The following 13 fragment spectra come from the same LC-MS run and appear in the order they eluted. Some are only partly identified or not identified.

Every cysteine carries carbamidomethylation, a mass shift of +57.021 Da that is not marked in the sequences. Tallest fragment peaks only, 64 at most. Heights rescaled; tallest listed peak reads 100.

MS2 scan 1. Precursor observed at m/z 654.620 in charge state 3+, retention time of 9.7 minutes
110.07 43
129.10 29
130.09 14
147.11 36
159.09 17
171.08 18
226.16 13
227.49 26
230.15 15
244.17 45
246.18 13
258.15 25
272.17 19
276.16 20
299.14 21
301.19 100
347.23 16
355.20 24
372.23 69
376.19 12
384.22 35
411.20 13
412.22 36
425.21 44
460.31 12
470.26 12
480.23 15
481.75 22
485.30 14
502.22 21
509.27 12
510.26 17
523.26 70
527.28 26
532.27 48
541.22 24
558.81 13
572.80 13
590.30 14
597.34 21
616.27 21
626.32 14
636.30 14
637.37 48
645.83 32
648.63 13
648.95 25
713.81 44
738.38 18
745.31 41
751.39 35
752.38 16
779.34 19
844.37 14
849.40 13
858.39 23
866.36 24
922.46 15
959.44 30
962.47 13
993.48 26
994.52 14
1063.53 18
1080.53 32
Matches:
1) REESNEITHSQDMEEK (0.99)
Explained intensity: 25% | Protein match: Arginyl-tRNA--protein transferase 1 (ATE1, A0AAA9SIF0) | Species: Bos taurus
Matched peaks: 110.07 [imm. H], 129.10 [y1-H2O], 130.09 [y1-NH3], 147.11 [y1], 258.15 [y2-H2O], 276.16 [y2], 480.23 [b8(2+)], 502.22 [b4], 616.27 [b5], 648.95 [prec-NH3(3+)], 713.81 [b12(2+)], 745.31 [b6], 858.39 [b7], 866.36 [y7], 959.44 [b8]

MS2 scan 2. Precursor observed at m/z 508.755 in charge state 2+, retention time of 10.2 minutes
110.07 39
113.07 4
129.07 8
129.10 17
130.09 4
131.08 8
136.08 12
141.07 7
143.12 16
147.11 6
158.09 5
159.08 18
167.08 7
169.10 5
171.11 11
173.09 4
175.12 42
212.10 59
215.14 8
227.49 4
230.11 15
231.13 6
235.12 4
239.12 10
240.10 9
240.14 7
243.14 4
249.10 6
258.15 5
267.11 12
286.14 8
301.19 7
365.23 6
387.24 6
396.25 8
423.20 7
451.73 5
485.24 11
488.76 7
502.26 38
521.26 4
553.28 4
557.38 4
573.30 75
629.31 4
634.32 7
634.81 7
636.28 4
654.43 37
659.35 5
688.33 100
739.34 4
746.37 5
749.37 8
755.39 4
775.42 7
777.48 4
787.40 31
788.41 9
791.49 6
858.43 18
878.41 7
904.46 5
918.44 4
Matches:
1) ASAVDAPTER (0.99)
Explained intensity: 58% | Protein match: AHNAK nucleoprotein 2 (AHNAK2, A0A3Q1MK97) | Species: Bos taurus
Matched peaks: 131.08 [a2], 141.07 [b2-H2O], 143.12 [int(AV-CO)], 158.09 [y1-NH3], 159.08 [b2], 169.10 [int(AP)], 171.11 [int(AV)], 175.12 [y1], 212.10 [b3-H2O], 230.11 [b3], 240.14 [int(SAV-H2O)], 258.15 [int(SAV)], 286.14 [int(AVD)], 485.24 [y4-NH3], 502.26 [y4], 573.30 [y5], 688.33 [y6], 787.40 [y7], 858.43 [y8]

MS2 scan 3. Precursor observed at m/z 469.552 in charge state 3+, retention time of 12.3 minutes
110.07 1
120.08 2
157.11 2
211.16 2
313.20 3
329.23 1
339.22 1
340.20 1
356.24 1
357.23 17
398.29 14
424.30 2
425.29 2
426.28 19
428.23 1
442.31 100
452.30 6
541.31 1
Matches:
1) KGDECEFLGHSK (0.60)
Matched peaks: 110.07 [imm. H], 120.08 [imm. F], 428.23 [y4], 541.31 [y5]

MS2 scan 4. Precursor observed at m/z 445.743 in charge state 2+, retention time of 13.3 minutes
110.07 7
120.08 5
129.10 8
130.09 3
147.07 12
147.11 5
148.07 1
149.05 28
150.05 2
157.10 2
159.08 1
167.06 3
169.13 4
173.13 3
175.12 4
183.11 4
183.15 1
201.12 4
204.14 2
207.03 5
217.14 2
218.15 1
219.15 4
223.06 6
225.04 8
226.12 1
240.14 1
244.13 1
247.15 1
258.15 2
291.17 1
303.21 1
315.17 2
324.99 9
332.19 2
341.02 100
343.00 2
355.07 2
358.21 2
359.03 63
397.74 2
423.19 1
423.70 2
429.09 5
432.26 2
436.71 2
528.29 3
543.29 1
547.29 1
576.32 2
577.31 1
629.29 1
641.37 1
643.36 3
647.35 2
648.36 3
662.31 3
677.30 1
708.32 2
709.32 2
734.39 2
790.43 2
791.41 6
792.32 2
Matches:
1) VGSAMINAK (0.90)
Explained intensity: 11% | Protein match: Coagulation factor XIII A chain (F13A1, F1MW44) | Species: Bos taurus
Matched peaks: 129.10 [a2], 130.09 [y1-NH3], 147.11 [y1], 157.10 [b2], 201.12 [y2-NH3], 218.15 [y2], 226.12 [b3-H2O], 315.17 [b4], 332.19 [y3], 576.32 [y5], 734.39 [y7], 791.41 [y8]

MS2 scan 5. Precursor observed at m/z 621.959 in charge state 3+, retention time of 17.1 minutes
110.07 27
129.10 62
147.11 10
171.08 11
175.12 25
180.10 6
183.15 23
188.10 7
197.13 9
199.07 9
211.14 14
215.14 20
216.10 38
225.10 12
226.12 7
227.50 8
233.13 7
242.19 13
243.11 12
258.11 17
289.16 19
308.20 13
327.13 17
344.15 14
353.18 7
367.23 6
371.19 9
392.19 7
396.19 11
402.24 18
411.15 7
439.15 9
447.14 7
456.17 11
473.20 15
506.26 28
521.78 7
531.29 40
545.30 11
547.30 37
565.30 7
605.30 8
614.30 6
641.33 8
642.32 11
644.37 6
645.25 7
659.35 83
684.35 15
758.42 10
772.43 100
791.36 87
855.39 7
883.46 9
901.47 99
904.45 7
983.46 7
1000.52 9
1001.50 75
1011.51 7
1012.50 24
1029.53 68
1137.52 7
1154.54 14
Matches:
1) HSTGGTNKDFGEGAINMK (0.60)
Matched peaks: 110.07 [imm. H], 129.10 [y1-H2O], 147.11 [y1], 225.10 [b2], 392.19 [y3], 605.30 [y11(2+)], 855.39 [y17-NH3(2+)]

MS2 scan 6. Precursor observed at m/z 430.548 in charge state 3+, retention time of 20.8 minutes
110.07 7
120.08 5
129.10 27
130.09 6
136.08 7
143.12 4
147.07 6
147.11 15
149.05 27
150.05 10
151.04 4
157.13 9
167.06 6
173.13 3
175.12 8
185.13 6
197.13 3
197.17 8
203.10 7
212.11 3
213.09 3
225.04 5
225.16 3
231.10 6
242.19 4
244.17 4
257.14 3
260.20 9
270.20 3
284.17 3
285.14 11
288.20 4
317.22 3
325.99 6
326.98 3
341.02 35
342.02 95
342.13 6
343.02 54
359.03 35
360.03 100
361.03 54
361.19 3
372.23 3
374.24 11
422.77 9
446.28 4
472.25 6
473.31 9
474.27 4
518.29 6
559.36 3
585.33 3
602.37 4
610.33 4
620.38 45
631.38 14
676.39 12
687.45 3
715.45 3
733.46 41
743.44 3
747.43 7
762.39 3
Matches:
1) FHFGESLSTHK (0.90)
Explained intensity: 11% | Protein match: Mitochondrial-processing peptidase subunit beta (PMPCB, Q3SZ71) | Species: Bos taurus
Matched peaks: 110.07 [imm. H], 120.08 [imm. F], 129.10 [y1-H2O], 130.09 [y1-NH3], 147.11 [y1], 257.14 [a2], 284.17 [y2], 285.14 [b2], 472.25 [y4], 585.33 [y5]

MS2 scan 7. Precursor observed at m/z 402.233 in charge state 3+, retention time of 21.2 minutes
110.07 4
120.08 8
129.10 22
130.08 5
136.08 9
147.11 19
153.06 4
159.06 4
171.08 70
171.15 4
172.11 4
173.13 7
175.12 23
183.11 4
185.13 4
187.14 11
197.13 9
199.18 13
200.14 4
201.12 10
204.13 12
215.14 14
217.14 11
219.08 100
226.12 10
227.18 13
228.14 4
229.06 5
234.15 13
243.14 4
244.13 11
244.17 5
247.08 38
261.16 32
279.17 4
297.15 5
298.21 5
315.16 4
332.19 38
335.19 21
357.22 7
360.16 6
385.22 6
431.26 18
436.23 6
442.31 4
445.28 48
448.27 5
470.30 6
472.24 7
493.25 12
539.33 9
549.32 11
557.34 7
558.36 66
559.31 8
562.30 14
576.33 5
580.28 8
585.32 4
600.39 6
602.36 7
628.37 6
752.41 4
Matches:
1) LKDDLATITSK (0.90)
Explained intensity: 13% | Protein match: Dystonin (DST, A0AAA9SCC2) | Species: Bos taurus
Matched peaks: 129.10 [y1-H2O], 130.08 [y1-NH3], 147.11 [y1], 234.15 [y2], 335.19 [y3], 448.27 [y4], 472.24 [b4], 549.32 [y5], 585.32 [b5], 602.36 [y6-H2O]

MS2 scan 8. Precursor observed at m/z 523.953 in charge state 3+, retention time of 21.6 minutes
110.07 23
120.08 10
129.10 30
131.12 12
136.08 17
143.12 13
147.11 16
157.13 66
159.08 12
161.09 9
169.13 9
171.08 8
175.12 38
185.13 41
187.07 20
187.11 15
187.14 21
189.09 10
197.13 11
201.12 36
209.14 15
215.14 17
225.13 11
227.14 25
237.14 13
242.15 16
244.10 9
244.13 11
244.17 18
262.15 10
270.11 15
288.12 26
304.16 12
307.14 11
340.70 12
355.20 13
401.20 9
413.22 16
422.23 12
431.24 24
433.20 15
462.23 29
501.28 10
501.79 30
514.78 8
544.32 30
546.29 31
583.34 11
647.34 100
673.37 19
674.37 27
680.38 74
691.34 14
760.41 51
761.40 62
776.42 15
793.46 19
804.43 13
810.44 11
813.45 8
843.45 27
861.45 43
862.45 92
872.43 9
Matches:
1) LQELDKYPGIHTR (0.99)
Explained intensity: 19% | Protein match: Dehydrogenase/reductase SDR family member 6 (BDH2, Q3T046) | Species: Bos taurus
Matched peaks: 110.07 [imm. H], 136.08 [imm. Y], 175.12 [y1], 225.13 [b2-NH3], 242.15 [b2], 340.70 [y6(2+)], 355.20 [b6-H2O(2+)], 413.22 [y3], 422.23 [y7(2+)], 583.34 [y5], 680.38 [y6], 843.45 [y7]
Another precursor seems to contribute: ADTLTLEER, charge 2, m/z 524.27; its peaks: 187.07 [b2], 288.12 [b3], 304.16 [y2], 401.20 [b4], 433.20 [y3], 546.29 [y4], 647.34 [y5]

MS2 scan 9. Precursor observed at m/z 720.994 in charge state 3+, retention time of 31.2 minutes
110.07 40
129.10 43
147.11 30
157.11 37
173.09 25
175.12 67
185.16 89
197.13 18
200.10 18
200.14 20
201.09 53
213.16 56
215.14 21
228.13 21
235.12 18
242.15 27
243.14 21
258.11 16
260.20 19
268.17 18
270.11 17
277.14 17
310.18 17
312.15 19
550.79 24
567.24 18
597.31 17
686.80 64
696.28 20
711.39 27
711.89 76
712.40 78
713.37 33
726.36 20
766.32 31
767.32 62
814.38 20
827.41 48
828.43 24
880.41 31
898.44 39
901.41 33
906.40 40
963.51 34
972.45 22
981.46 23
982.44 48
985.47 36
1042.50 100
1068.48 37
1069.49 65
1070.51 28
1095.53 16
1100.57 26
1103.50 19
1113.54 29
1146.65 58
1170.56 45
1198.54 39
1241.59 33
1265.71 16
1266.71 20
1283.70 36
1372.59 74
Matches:
1) VLESLSCPGDMASGHCAELK (0.90)
Explained intensity: 24%
Matched peaks: 110.07 [imm. H], 129.10 [y1-H2O], 147.11 [y1], 185.16 [a2], 213.16 [b2], 260.20 [y2], 270.11 [int(PGD)], 686.80 [y13(2+)], 814.38 [y7], 901.41 [y8], 972.45 [y9], 1103.50 [y10], 1372.59 [y13]

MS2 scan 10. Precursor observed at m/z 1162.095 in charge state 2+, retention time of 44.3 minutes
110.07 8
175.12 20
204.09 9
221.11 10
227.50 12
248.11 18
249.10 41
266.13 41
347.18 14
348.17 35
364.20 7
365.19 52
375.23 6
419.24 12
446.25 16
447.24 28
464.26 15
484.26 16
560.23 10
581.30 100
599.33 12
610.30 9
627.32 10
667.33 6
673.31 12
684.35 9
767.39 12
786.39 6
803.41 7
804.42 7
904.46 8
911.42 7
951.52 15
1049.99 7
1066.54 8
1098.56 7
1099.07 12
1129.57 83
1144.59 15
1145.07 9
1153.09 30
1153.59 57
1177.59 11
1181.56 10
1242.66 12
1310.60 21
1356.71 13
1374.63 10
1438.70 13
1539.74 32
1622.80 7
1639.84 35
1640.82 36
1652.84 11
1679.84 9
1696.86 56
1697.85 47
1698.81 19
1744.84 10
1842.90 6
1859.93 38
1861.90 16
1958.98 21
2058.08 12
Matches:
1) QHVVYGPWNLPQTGFSHLSR (0.99)
Explained intensity: 60% | Protein match: Extracellular matrix protein 1 (ECM1, A0ABI0P3X9) | Species: Bos taurus
Matched peaks: 110.07 [imm. H], 175.12 [y1], 248.11 [b2-H2O], 249.10 [b2-NH3], 266.13 [b2], 347.18 [b3-H2O], 348.17 [b3-NH3], 365.19 [b3], 375.23 [y3], 446.25 [b4-H2O], 447.24 [b4-NH3], 464.26 [b4], 599.33 [y5], 610.30 [b5-NH3], 627.32 [b5], 667.33 [b6-NH3], 684.35 [b6], 786.39 [y7-NH3], 803.41 [y7], 904.46 [y8], 1066.54 [b19-NH3(2+)], 1129.57 [y10], 1153.09 [prec-H2O(2+)], 1153.59 [prec-NH3(2+)], 1177.59 [b10-NH3], 1242.66 [y11], 1356.71 [y12], 1622.80 [y14-NH3], 1639.84 [y14], 1679.84 [y15-NH3], 1696.86 [y15], 1842.90 [y16-NH3], 1859.93 [y16], 1958.98 [y17], 2058.08 [y18]

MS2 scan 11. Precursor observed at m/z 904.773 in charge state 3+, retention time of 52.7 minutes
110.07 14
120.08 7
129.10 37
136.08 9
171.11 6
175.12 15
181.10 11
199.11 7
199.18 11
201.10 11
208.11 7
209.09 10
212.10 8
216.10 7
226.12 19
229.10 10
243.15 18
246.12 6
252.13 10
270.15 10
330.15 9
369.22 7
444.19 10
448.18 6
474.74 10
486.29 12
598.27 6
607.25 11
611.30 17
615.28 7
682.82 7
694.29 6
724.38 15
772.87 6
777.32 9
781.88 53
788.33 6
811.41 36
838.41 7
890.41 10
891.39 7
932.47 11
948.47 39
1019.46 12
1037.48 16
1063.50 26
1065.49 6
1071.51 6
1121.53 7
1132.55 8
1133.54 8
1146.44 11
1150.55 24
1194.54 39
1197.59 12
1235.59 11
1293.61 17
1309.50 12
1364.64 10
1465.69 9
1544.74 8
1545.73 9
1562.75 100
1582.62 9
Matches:
1) KNPMTNYSTIPTAVMDHSISAFMR (0.99)
Explained intensity: 79% | Protein match: Sulfotransferase 1A1 (SULT1A1, P50227) | Species: Bos taurus
Matched peaks: 110.07 [imm. H], 120.08 [imm. F], 136.08 [imm. Y], 171.11 [int(AV)], 175.12 [y1], 181.10 [int(PT-H2O)], 199.11 [int(PT)], 201.10 [int(PM-CO)], 212.10 [int(NP)], 216.10 [int(TN)], 226.12 [b2-NH3], 229.10 [int(PM)], 243.15 [b2], 252.13 [int(PTA-H2O)], 270.15 [int(PTA)], 330.15 [int(PMT)], 444.19 [int(NPMT)], 474.74 [y8(2+)], 607.25 [int(PMTNY)], 611.30 [y5], 615.28 [int(PTAVMD)], 682.82 [y12(2+)], 694.29 [int(PMTNYS)], 724.38 [y6], 772.87 [y14-H2O(2+)], 781.88 [y14(2+)], 811.41 [y7], 838.41 [y15(2+)], 932.47 [y17(2+)], 948.47 [y8], 1019.46 [b9-H2O], 1037.48 [b9], 1063.50 [y9], 1121.53 [y20(2+)], 1132.55 [b10-H2O], 1133.54 [b10-NH3], 1150.55 [b10], 1194.54 [y10], 1235.59 [y22(2+)], 1293.61 [y11], 1364.64 [y12], 1465.69 [y13], 1544.74 [y14-H2O], 1545.73 [y14-NH3], 1562.75 [y14]

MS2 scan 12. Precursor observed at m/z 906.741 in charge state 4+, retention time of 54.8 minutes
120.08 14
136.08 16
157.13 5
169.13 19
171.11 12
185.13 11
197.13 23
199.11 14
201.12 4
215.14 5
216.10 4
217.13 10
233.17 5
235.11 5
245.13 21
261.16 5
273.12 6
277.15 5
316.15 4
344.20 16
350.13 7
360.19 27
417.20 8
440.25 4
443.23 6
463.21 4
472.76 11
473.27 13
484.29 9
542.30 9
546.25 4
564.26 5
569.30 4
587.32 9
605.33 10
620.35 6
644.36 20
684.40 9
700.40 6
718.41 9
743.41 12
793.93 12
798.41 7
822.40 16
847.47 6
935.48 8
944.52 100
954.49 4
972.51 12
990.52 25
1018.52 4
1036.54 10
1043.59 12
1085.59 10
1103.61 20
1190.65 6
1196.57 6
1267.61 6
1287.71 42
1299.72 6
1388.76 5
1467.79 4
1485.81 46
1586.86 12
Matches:
1) LAATTFISQGIPVYLFSDITPTPFVPYTVSHLK (0.99)
Explained intensity: 90% | Protein match: PGM2 protein (PGM2, A6QQ11) | Species: Bos taurus
Matched peaks: 120.08 [imm. F], 136.08 [imm. Y], 157.13 [a2], 169.13 [int(PV-CO)], 171.11 [int(GI)], 185.13 [b2], 197.13 [int(PV)], 199.11 [int(TP)], 201.12 [int(IS)], 215.14 [int(IT)], 216.10 [int(SQ)], 217.13 [int(PF-CO)], 233.17 [int(FI-CO)], 235.11 [int(FS)], 245.13 [int(PF)], 261.16 [int(FI)], 273.12 [int(SQG)], 277.15 [int(YL)], 316.15 [int(SDI)], 344.20 [int(PFV)], 350.13 [int(FSD)], 360.19 [int(PVY)], 417.20 [int(SDIT)], 440.25 [b5-H2O], 443.23 [int(PTPF)], 472.76 [y8(2+)], 473.27 [int(IPVY)], 484.29 [y4], 542.30 [int(PTPFV)], 587.32 [b6-H2O], 605.33 [b6], 620.35 [int(PVYLF)], 644.36 [y11(2+)], 684.40 [y6], 700.40 [b7-H2O], 718.41 [b7], 743.41 [y13(2+)], 793.93 [y14(2+)], 847.47 [y7], 944.52 [y8], 972.51 [b10-H2O], 990.52 [b10], 1043.59 [y9], 1085.59 [b11-H2O], 1103.61 [b11], 1190.65 [y10], 1287.71 [y11], 1299.72 [b13], 1388.76 [y12], 1467.79 [y13-H2O], 1485.81 [y13], 1586.86 [y14]

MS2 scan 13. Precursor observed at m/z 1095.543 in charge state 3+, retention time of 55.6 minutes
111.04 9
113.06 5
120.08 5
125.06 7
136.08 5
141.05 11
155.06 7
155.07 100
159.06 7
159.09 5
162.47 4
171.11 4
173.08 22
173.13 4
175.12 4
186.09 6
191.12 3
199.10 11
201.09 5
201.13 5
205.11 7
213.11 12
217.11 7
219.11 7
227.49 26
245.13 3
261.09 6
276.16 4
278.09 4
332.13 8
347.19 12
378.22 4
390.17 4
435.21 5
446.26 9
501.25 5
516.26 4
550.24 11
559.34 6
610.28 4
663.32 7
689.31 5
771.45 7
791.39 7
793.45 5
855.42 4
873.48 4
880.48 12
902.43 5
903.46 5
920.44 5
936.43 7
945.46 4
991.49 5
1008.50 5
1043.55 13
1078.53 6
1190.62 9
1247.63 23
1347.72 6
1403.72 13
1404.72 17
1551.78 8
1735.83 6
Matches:
1) AFMEALQAGADISMIGQFGVGFYSAYLVAEK (0.90)
Explained intensity: 32%
Matched peaks: 120.08 [imm. F], 136.08 [imm. Y], 191.12 [a2], 219.11 [b2], 276.16 [y2], 332.13 [int(MEA)], 347.19 [y3], 446.26 [y4], 550.24 [b5], 559.34 [y5], 663.32 [b6], 791.39 [b7], 793.45 [y7], 880.48 [y8], 1043.55 [y9], 1190.62 [y10], 1247.63 [y11], 1403.72 [y13], 1404.72 [y13 M+1]

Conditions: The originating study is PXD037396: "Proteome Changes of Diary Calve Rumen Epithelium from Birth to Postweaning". Species: Bos taurus. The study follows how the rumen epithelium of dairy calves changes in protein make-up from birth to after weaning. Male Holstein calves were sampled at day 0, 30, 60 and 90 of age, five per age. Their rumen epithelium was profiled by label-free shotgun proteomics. Sample details: strain: Holstein; material: rumen epithelium. Digestion was done with trypsin. Acquisition: HCD on Q Exactive HF.